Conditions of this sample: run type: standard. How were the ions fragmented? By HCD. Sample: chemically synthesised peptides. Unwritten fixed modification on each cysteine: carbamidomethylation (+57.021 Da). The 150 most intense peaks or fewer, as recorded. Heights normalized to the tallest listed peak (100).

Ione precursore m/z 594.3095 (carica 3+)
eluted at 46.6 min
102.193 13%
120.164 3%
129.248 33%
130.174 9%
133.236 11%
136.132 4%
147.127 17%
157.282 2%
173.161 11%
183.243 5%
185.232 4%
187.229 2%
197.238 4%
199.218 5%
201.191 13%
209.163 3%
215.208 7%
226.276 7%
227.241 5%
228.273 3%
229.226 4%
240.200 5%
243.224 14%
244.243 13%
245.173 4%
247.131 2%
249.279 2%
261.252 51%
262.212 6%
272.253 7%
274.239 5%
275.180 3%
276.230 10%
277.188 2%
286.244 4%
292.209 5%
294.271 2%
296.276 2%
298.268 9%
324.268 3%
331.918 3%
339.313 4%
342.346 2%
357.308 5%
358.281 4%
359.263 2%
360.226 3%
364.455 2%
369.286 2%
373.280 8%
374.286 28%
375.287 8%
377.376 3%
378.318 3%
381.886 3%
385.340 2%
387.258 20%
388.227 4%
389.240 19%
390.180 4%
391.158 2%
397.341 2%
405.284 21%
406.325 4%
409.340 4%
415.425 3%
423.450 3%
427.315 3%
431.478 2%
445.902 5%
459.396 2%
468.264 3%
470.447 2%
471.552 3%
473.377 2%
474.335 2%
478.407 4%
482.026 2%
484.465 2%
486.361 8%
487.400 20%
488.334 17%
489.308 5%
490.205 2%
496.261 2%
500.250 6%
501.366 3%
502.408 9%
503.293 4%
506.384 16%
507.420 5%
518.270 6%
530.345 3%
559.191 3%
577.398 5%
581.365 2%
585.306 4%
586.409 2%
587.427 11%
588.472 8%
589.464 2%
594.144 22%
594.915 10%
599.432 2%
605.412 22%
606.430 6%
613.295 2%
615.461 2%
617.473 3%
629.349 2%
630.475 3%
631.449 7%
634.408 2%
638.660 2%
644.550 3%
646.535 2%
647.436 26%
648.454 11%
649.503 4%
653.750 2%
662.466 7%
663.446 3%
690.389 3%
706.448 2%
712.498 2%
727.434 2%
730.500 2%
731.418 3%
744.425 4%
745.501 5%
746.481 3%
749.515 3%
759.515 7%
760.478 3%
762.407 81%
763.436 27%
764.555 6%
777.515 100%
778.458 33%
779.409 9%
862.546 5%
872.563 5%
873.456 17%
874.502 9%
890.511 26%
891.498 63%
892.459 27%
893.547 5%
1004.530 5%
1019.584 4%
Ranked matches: unassigned
Observed mass: 1779.907 Da